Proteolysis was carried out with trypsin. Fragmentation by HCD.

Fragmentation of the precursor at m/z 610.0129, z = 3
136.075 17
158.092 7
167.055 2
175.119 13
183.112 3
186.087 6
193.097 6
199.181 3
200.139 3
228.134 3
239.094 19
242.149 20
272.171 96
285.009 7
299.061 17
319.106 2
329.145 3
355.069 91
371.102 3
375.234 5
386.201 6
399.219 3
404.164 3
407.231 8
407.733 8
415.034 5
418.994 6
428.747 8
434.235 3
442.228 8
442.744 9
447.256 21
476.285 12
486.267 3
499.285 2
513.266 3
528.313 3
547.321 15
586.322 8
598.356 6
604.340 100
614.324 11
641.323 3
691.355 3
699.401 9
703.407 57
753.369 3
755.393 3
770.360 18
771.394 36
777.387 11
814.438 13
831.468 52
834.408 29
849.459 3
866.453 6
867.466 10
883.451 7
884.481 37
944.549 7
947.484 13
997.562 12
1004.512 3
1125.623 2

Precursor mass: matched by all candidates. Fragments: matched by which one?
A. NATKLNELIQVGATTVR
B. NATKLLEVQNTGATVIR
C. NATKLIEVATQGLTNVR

Option: A; peptide: NATKLNELIQVGATTVR.

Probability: 99%
Ions assigned:
158.092 → a2
175.119 → y1
186.087 → b2
200.139 → int LN-CO
228.134 → int LN
242.149 → int IQ
375.234 → y3
386.201 → b7^2+
407.231 → y8-H2O^2+
407.733 → y8-H2O^2+ isotope
434.235 → b8-NH3^2+
442.744 → b8^2+
476.285 → y4
499.285 → b9^2+
528.313 → b5
547.321 → y5
604.340 → y6
703.407 → y7
771.394 → b7
814.438 → y8-NH3
831.468 → y8
884.481 → b8
944.549 → y9
997.562 → b9
1125.623 → b10